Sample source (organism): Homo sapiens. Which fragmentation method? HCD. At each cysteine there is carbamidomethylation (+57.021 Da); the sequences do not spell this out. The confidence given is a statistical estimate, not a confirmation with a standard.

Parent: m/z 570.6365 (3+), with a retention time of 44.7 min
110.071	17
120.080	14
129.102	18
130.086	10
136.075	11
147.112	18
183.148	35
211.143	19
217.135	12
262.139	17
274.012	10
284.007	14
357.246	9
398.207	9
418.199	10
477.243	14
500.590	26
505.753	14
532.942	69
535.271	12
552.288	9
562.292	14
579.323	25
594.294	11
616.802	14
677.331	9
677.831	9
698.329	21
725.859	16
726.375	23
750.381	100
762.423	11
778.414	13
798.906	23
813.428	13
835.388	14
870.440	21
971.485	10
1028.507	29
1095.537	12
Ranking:
1. IPPGIHFLHYSSVDK, 99%
Molecular formula: C81H120N20O21 | Error: -3.5 ppm | Intensity explained: 64% | Bonds covered: 10 of 14 | Source protein: Protein AAR2 homolog (AAR2, Q9Y312) | Organism: Homo sapiens | Measured neutral mass: 1708.888 Da
Matched peaks:
110.07	Imm-H
120.08	Imm-F
129.10	y1-H2O
130.09	y1-NH3
136.08	Imm-Y
147.11	y1
183.15	a2
211.14	b2
262.14	y2
418.20	y7^2
500.59	y13^3
532.94	y14^3
535.27	y5
552.29	int. PGIHF
616.80	y10^2
698.33	y6
750.38	y13^2
762.42	b7
798.91	y14^2
835.39	y7
1095.54	y9